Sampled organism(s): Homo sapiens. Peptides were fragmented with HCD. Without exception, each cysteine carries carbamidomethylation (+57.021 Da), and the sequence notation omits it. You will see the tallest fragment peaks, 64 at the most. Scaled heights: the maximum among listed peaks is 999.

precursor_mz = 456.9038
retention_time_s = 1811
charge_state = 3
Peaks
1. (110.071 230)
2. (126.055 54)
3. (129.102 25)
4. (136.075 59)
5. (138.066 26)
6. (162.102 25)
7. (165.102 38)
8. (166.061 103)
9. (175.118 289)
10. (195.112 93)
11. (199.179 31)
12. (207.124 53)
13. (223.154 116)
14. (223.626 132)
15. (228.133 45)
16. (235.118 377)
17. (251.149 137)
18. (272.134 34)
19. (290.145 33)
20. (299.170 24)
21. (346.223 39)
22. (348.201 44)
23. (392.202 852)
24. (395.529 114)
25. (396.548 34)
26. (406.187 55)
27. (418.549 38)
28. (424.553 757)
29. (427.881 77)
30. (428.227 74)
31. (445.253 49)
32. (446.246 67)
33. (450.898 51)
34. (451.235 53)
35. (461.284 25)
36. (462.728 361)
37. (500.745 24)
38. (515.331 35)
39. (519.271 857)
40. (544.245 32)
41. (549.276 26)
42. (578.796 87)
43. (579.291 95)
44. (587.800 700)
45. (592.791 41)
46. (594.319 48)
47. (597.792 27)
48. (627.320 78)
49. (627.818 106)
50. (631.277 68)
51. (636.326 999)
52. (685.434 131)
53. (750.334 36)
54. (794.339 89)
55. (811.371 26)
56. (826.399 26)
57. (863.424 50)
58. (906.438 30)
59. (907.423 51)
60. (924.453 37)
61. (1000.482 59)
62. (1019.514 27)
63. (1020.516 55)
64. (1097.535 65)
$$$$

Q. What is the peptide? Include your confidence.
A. PPHLLYSDRDR, 99%

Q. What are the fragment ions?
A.
y1+	175.118
y2+	290.145
y3+	446.246
y3++	223.626
y6+	811.371
y6++	406.187
y7+	924.453
y7++	462.728
y8++	519.271
y9++	587.800
y9+++	392.202
y10++	636.326
y10+++	424.553
b2+	195.112
b4+	445.253
b10++	597.792
y2-H2O+	272.134
y4-NH3+	544.245
y5-NH3+	631.277
y6-NH3+	794.339
y7-H2O+	906.438
y7-NH3+	907.423
y8-H2O+	1019.514
y8-NH3+	1020.516
y9-H2O++	578.796
y9-NH3++	579.291
y10-H2O++	627.320
y10-NH3++	627.818
prec-H2O+++	450.898
int PH-CO	207.124
int HL-CO	223.154
int PH	235.118
int HL	251.149
int PHL	348.201
int PHLL	461.284
imm(H)	110.071
imm(Y)	136.075
prec-H2O+++ isotope	451.235